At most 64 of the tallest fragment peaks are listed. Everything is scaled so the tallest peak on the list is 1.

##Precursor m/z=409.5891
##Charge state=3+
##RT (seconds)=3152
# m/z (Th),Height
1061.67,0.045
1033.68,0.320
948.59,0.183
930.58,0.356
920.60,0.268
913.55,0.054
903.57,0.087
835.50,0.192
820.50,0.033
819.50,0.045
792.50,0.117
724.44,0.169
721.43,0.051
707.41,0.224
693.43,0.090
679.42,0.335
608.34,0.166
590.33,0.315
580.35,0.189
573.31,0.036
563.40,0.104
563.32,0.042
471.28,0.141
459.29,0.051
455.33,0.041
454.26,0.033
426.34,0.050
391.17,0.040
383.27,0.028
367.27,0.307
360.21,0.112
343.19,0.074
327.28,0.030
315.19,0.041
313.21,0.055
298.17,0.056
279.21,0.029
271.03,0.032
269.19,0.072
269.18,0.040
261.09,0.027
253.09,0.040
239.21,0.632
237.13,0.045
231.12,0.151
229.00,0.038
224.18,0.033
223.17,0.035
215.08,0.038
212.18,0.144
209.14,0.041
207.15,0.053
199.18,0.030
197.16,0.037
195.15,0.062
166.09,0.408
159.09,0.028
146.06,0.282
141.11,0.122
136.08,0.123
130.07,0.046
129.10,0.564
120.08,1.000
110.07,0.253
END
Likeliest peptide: RWKHVKLLF
Estimated confidence: confident, 99%
Mods: none; Formula: C61H95N17O10; Precursor error: +0.6 ppm; Bonds covered: 7 of 8; From protein: Sorting nexin-20 (SNX20, Q7Z614); Protein's organism: Homo sapiens; Order not shown by the fragments: R1-W2
Matched peaks: 110.07 is imm(H), 120.08 is imm(F), 159.09 is imm(W), 166.09 is y1, 315.19 is a2, 343.19 is b2, 454.26 is b3-NH3, 471.28 is b3, 580.35 is a4, 590.33 is b4-H2O, 608.34 is b4, 679.42 is a5, 707.41 is b5, 835.50 is b6, 920.60 is a7, 930.58 is b7-H2O, 948.59 is b7, 1033.68 is a8, 1061.67 is b8

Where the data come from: Derived from Homo sapiens. Undigested sample; no protease applied. Instrument = orbitrap.